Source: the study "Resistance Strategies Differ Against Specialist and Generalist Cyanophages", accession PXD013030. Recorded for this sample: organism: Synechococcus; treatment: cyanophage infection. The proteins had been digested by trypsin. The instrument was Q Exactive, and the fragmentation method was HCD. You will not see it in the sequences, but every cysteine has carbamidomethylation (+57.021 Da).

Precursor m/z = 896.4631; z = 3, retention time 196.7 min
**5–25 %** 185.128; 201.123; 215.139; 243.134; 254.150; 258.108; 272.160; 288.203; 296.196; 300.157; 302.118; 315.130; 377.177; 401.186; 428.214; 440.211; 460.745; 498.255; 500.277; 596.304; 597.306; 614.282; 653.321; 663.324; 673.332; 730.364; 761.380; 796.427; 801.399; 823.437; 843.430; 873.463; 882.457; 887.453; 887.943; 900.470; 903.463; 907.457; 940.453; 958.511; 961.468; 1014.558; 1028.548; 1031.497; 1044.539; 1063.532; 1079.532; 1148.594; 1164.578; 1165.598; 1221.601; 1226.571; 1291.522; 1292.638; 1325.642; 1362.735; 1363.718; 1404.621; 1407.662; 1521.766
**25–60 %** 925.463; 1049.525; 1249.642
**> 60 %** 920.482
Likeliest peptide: LGEQPASLEPGM(+15.99)VLTVEPGLYISDR (high, 90%)
Modifications: oxidation on M12
Elemental formula: C118H191N29O40S
Theoretical neutral mass: 2686.3524 Da
Error: +5.6 ppm
Matched intensity: 56%
Bond coverage: 15 of 24
Precursor neutral mass: 2686.367 Da
Residues whose order the peaks leave open: L1-E3, P5-A6, S7-L8, P10-G11, G19-L20, Y21-I22, S23-R25
Assigned peaks: y3+ at 377.177, y5+ at 653.321, y7+ at 823.437, y8+ at 920.482, y8++ at 460.745, y9+ at 1049.525, y10+ at 1148.594, y11+ at 1249.642, y12+ at 1362.735, b3+ at 300.157, b4+ at 428.214, b6+ at 596.304, b8+ at 796.427, b9+ at 925.463, b11+ at 1079.532, b12+ at 1226.571, b13+ at 1325.642, y8-NH3+ at 903.463, b9-H2O+ at 907.457, b15-H2O+ at 1521.766, a3+ at 272.160, int. SL at 201.123, int. LT at 215.139, int. LE at 243.134, int. EQ at 258.108, int. PGM(+15.99) at 302.118, int. GEQ at 315.130, int. PGM(+15.99)V at 401.186, int. PASLE at 498.255